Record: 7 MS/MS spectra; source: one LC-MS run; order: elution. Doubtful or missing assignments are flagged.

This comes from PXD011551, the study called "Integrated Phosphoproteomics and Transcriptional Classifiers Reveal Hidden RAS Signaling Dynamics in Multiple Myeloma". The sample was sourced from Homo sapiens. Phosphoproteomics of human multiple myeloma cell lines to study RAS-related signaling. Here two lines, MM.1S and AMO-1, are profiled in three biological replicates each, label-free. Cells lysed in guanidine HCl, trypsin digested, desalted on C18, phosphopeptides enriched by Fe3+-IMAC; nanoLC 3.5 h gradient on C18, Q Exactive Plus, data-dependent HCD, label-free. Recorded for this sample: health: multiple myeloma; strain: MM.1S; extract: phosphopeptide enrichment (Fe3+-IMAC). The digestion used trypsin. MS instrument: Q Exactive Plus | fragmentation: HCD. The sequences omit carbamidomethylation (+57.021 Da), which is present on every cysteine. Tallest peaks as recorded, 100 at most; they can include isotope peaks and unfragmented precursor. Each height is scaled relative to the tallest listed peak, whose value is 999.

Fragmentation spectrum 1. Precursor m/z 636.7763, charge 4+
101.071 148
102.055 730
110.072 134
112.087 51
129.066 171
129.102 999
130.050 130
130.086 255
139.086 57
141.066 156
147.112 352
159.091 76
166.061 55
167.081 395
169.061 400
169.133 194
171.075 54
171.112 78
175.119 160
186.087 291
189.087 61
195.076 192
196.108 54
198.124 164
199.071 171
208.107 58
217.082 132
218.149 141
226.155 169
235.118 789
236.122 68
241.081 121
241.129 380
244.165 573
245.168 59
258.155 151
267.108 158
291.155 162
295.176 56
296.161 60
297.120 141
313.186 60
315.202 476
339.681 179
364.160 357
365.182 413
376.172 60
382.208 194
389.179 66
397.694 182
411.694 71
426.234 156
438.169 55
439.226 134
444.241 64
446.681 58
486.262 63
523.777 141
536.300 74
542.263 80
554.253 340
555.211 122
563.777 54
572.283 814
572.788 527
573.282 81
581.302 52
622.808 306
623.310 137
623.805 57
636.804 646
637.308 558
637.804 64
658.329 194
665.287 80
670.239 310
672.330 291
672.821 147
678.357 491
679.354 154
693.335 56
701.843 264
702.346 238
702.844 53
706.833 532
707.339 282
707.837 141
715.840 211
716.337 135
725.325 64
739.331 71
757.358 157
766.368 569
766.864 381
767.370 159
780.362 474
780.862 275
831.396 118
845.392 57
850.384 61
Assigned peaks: 101.071 (imm(Q)) | 102.055 (imm(E)) | 112.087 (imm(R-17)) | 129.102 (y1-18) | 130.086 (y1-17) | 147.112 (y1) | 159.091 (imm(W)) | 226.155 (y2-18) | 241.129 (b2-17) | 244.165 (y2) | 245.168 (y2+i) | 258.155 (b2) | 313.186 (y3-18) | 444.241 (b3) | 486.262 (b8^2) | 555.211 (y5) | 563.777 (b10-17^2) | 572.283 (b10^2) | 572.788 (b10^2+i) | 670.239 (y6) | 672.330 (b12^2) | 706.833 (b13-18^2) | 707.339 (b13-18^2+i) | 707.837 (b13-18^2+2i) | 715.840 (b13^2) | 716.337 (b13^2+i) | 780.362 (b14^2) | 780.862 (b14^2+i)
Likeliest peptide: TRWLNSGRGDEASEEGQN(+0.98)GS(+79.97)SPK at M+1
ID confidence: probable, 90%
Alternatives: none
Formula: C99H156N33O44P | Bonds covered: 11 of 22 | Species: Homo sapiens

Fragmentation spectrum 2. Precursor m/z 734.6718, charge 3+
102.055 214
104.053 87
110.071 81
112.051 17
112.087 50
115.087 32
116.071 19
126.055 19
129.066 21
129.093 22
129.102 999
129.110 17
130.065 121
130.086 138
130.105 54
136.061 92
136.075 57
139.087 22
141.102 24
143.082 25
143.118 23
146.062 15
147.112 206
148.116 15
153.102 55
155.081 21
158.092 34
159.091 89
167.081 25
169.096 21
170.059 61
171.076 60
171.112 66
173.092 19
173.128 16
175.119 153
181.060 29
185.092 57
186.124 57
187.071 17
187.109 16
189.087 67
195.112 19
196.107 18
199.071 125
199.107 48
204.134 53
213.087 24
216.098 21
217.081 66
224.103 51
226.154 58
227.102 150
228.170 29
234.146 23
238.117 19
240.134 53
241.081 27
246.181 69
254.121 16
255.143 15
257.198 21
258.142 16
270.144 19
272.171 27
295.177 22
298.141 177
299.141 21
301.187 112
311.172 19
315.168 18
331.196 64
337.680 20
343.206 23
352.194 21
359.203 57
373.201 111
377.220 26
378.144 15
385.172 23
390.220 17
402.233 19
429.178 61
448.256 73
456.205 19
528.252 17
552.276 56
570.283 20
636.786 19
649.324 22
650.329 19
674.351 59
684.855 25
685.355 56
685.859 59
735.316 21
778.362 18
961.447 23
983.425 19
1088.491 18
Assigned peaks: 102.055 (a1) | 104.053 (imm(M)) | 129.102 (y1-18) | 130.086 (y1-17) | 147.112 (y1) | 148.116 (y1+i) | 189.087 (a2) | 199.071 (b2-18) | 217.081 (b2) | 228.170 (y2-18) | 246.181 (y2) | 298.141 (b3-18) | 299.141 (b3-18+i) | 337.680 (y6^2) | 377.220 (y3) | 429.178 (internal PEAM) | 448.256 (y4) | 570.283 (b6-18) | 636.786 (b12-17^2) | 674.351 (y6) | 685.355 (b7)
Likeliest peptide: ESVKGSPKESMEAS(+79.97)PEAMVK at M+1
ID confidence: favoured, 65%
Alternatives: ESVKGSPKES(+79.97)MEASPEAMVK at M+1 (outside chance, 15%); ESVKGS(+79.97)PKESMEASPEAMVK at M+1 (outside chance, 10%)
Species: Homo sapiens

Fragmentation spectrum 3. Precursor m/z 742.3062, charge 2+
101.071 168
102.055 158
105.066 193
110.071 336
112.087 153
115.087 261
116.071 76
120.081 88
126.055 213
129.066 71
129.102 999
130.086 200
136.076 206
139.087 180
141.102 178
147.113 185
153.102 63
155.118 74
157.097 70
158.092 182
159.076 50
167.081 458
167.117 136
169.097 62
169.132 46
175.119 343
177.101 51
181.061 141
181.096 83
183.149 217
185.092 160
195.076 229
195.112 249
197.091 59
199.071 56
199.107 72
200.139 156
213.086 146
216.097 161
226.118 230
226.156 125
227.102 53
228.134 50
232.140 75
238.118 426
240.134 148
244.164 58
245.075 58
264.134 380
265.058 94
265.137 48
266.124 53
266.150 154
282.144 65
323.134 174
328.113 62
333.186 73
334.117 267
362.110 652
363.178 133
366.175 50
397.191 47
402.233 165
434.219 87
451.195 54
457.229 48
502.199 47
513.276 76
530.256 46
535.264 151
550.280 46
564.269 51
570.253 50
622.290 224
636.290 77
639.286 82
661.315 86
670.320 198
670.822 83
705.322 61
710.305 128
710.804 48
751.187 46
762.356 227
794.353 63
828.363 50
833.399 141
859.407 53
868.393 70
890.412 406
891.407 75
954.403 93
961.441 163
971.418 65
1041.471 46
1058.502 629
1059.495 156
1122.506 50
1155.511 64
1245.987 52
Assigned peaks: 112.087 (imm(R-17)) | 158.092 (y1-17) | 167.117 (a2) | 175.119 (y1) | 177.101 (b2-18) | 195.112 (b2) | 226.118 (internal PAG) | 232.140 (y2) | 264.134 (b3-98) | 265.137 (b3-98+i) | 334.117 (a3) | 362.110 (b3) | 363.178 (y3) | 434.219 (y4) | 535.264 (y5) | 622.290 (y6) | 710.305 (precursor-64^2) | 710.804 (precursor-64^2+i) | 762.356 (y8-64) | 890.412 (y10-64) | 954.403 (y10) | 1058.502 (y12-64) | 1122.506 (y12)
Likeliest peptide: PPS(+79.97)PAGAGM(+15.99)STAMGR
ID confidence: secure, 99%
Alternatives: none
Formula: C56H95N18O23PS2 | Error: -1.2 ppm | Bonds covered: 9 of 14 | Species: Homo sapiens

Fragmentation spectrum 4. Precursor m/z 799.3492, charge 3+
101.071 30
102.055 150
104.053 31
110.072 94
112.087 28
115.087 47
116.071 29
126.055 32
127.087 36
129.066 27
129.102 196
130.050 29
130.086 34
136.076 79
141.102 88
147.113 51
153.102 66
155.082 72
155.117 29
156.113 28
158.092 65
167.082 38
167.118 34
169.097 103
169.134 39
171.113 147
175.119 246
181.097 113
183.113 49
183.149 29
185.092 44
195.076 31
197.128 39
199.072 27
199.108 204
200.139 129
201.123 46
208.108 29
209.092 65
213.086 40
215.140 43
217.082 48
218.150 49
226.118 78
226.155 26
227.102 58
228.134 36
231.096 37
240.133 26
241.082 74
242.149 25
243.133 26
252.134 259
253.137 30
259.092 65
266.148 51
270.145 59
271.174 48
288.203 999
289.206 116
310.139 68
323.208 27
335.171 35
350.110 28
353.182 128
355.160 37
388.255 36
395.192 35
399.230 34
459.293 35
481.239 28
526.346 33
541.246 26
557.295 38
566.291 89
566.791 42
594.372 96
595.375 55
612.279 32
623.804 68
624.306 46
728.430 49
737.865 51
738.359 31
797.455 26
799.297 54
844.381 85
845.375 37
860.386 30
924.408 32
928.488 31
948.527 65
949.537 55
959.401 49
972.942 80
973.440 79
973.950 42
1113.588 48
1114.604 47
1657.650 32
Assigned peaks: 102.055 (imm(E)) | 112.087 (imm(R-17)) | 141.102 (internal PA-28) | 158.092 (y1-17) | 169.097 (internal PA) | 171.113 (a2) | 175.119 (y1) | 181.097 (b2-18) | 199.108 (b2) | 209.092 (internal PE-18) | 227.102 (internal PE) | 231.096 (internal EE-28) | 241.082 (internal EE-18) | 242.149 (a3) | 252.134 (b3-18) | 253.137 (b3-18+i) | 259.092 (internal EE) | 270.145 (b3) | 271.174 (y2-17) | 288.203 (y2) | 289.206 (y2+i) | 350.110 (internal PAT(+79.97)) | 353.182 (b4-98) | 566.291 (y10^2) | 566.791 (y10^2+i) | 623.804 (y11^2) | 624.306 (y11^2+i) | 737.865 (y13^2) | 924.408 (y16^2) | 972.942 (y17^2) | 973.440 (y17^2+i)
Likeliest peptide: TPAT(+79.97)PEEDLDDATAREEADLR at M+1
ID confidence: probable, 85%
Alternatives: T(+79.97)PATPEEDLDDATAREEADLR at M+1 (outside chance, 5%)
Formula: C94H152N27O44P | Bonds covered: 9 of 20 | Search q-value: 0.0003 | Species: Homo sapiens

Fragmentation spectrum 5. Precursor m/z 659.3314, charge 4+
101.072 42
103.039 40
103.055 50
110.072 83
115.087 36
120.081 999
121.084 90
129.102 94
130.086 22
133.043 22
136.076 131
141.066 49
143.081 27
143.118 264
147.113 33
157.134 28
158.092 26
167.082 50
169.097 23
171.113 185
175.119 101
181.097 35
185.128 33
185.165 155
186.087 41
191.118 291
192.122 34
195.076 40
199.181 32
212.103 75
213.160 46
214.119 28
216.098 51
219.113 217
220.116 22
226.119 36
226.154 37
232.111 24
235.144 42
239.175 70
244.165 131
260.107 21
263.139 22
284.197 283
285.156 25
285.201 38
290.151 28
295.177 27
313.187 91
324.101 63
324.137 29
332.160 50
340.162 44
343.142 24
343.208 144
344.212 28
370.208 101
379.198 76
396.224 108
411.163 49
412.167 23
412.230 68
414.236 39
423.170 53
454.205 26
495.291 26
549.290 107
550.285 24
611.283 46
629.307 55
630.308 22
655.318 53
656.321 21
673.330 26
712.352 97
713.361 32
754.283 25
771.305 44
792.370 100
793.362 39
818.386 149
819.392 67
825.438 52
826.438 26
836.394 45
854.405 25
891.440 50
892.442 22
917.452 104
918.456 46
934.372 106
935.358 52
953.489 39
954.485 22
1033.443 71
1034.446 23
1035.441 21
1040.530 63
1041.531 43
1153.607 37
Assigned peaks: 101.072 (imm(Q)) | 110.072 (imm(H)) | 120.081 (imm(F)) | 121.084 (imm(F)+i) | 136.076 (imm(Y)) | 158.092 (y1-17) | 175.119 (y1) | 191.118 (a2) | 192.122 (a2+i) | 219.113 (b2) | 220.116 (b2+i) | 284.197 (internal VAL) | 285.156 (internal NVA) | 285.201 (internal VAL+i) | 290.151 (b3) | 324.137 (y5^2) | 340.162 (internal PNQ) | 343.208 (y3) | 344.212 (y3+i) | 412.230 (y4-98) | 454.205 (internal NPNQ) | 549.290 (y5-98) | 550.285 (y14^3) | 712.352 (y6-98) | 713.361 (y6-98+i) | 825.438 (y7-98) | 826.438 (y7-98+i) | 953.489 (y8-98) | 954.485 (y8-98+i) | 1040.530 (y9-98) | 1041.531 (y9-98+i) | 1153.607 (y10-98)
Likeliest peptide: FAANPNQNKNVALLSQLYHS(+79.97)PAR at M+1
ID confidence: probable, 90%
Alternatives: none
Formula: C113H178N35O36P | Bonds covered: 6 of 22 | Species: Homo sapiens

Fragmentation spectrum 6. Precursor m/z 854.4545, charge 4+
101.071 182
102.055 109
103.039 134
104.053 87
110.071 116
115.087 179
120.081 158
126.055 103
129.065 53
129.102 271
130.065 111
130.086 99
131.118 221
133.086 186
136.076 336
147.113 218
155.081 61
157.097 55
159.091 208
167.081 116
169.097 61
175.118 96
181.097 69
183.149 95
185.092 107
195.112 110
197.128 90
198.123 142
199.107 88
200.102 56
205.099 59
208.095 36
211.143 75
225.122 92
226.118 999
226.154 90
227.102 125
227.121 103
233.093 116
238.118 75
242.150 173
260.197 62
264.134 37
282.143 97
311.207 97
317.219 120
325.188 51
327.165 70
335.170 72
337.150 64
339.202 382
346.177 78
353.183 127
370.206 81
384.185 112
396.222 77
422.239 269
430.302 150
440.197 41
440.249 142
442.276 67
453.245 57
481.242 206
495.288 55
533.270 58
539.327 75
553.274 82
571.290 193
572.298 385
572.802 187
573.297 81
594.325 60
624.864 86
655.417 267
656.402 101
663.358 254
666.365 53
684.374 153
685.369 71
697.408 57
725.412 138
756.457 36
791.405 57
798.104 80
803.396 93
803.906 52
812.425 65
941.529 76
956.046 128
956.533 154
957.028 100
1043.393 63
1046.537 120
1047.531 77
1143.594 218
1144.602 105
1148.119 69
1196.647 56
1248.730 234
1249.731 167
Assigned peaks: 101.071 (imm(Q)) | 104.053 (imm(M)) | 129.102 (y1-18) | 130.086 (y1-17) | 147.113 (y1) | 225.122 (b2-17) | 242.150 (b2) | 260.197 (y2) | 264.134 (internal PPS-18) | 282.143 (internal PPS) | 311.207 (a3) | 317.219 (y3) | 327.165 (internal QTP) | 339.202 (b3) | 346.177 (internal ITM) | 353.183 (internal PPSA) | 384.185 (internal PSAQ) | 396.222 (internal PLGQ) | 430.302 (y4) | 440.249 (internal PQIT) | 481.242 (internal PPSAQ) | 571.290 (internal PQITM) | 572.298 (internal PQITM+i) | 573.297 (internal PQITM+2i) | 594.325 (internal PPLGQT) | 624.864 (y12^2) | 655.417 (y6) | 684.374 (internal PQITMI) | 756.457 (y7) | 812.425 (b7) | 941.529 (y9) | 956.046 (y18-98^2) | 1248.730 (y12) | 1249.731 (y12+i)
Likeliest peptide: LQPQITMIPPSAQPPRTQT(+79.97)PPLGQTPQLGLK at M+1
ID confidence: uncertain, 60%
Alternatives: LQPQITMIPPSAQPPRT(+79.97)QTPPLGQTPQLGLK at M+1 (outside chance, 15%); LQPQITMIPPS(+79.97)AQ(+0.98)PPRTQTPPLGQTPQLGLK (outside chance, 5%)

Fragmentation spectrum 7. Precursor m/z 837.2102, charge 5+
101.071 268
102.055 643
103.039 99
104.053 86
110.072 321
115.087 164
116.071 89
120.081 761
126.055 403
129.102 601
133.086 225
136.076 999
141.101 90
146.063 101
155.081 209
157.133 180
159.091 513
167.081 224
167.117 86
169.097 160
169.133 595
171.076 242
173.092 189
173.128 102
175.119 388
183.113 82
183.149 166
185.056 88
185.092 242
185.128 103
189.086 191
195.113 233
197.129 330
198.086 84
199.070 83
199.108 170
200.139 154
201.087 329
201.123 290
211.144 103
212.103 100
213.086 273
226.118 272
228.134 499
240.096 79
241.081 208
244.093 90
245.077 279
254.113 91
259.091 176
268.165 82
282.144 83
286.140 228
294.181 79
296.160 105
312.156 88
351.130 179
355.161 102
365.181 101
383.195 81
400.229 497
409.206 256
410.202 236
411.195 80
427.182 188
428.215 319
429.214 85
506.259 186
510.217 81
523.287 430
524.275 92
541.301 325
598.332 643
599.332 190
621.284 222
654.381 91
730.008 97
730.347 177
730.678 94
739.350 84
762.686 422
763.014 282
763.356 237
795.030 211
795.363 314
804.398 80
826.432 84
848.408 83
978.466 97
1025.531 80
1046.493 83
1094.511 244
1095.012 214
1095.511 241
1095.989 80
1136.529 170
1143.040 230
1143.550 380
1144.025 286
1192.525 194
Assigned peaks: 101.071 (imm(Q)) | 102.055 (a1) | 110.072 (imm(H)) | 159.091 (imm(W)) | 173.092 (a2) | 175.119 (y1) | 201.087 (b2) | 286.140 (internal IGD) | 294.181 (internal PVP) | 296.160 (b3-18) | 312.156 (internal PVD) | 400.229 (y3) | 409.206 (internal PPVD) | 410.202 (b4-18) | 411.195 (b4-17) | 427.182 (internal PVDD) | 428.215 (b4) | 506.259 (internal PPPVD) | 523.287 (b5-18) | 524.275 (b5-17) | 541.301 (b5) | 598.332 (y5) | 599.332 (y5+i) | 621.284 (internal PPPVDD) | 654.381 (b6) | 762.686 (y20^3) | 763.014 (y20^3+i) | 795.030 (y21^3) | 795.363 (y21^3+i) | 804.398 (y7-98) | 826.432 (b8) | 978.466 (y9-98) | 1094.511 (y20-98^2) | 1095.012 (y20-98^2+i) | 1095.511 (y20-98^2+2i) | 1136.529 (y11-98) | 1143.040 (y21-98^2) | 1143.550 (y21-98^2+i)
Likeliest peptide: EALNIIGDISTSTVSTPVPPPVDDTWLQSASSHS(+79.97)PTPQR at M+1
ID confidence: outside chance, 20%
Alternatives: EALNIIGDISTSTVSTPVPPPVDDTWLQSAS(+79.97)SHSPTPQR at M+1 (outside chance, 15%); EALNIIGDISTSTVSTPVPPPVDDTWLQ(+0.98)SASS(+79.97)HSPTPQR (outside chance, 15%); EALNIIGDISTSTVSTPVPPPVDDTWLQS(+79.97)ASSHSPTPQR at M+1 (outside chance, 10%)